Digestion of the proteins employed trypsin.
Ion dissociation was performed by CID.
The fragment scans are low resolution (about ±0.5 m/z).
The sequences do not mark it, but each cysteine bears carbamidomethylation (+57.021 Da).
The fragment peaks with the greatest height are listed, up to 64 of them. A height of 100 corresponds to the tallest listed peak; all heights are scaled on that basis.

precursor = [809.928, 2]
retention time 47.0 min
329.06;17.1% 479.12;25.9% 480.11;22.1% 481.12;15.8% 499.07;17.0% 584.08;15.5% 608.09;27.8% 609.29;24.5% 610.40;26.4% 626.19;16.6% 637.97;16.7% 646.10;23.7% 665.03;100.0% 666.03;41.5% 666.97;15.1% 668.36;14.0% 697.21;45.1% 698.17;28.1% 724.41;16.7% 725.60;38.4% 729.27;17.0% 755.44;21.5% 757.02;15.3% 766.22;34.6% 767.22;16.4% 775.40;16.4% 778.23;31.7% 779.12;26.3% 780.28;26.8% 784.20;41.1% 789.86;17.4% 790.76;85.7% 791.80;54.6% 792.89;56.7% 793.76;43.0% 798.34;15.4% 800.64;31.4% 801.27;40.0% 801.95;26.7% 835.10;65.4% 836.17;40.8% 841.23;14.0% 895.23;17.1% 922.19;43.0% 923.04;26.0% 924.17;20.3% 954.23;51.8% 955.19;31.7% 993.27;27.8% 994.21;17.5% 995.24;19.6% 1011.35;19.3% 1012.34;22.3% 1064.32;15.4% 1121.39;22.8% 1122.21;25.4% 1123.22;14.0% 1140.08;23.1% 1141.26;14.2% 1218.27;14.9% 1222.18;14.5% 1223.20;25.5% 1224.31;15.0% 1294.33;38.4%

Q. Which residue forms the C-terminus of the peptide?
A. K (lysine).

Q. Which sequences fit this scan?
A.
#1 VALITGAASGIGECTAK	99%

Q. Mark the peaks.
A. 479.12 y4; 608.09 y5; 626.19 b7; 665.03 y6; 666.03 y6 13C; 668.36 y14²⁺; 697.21 b8; 766.22 b9-H2O; 767.22 b9-H2O 13C; 778.23 y7; 784.20 b9; 800.64 precursor-H2O²⁺; 835.10 y8; 836.17 y8 13C; 841.23 b10; 922.19 y9; 923.04 y9 13C; 954.23 b11; 955.19 b11 13C; 993.27 y10; 994.21 y10 13C; 1011.35 b12; 1064.32 y11; 1121.39 y12

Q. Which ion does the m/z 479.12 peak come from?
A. m/z 479.12 is identified as y4, representing the last 4 residues (CTAK), charge 1+.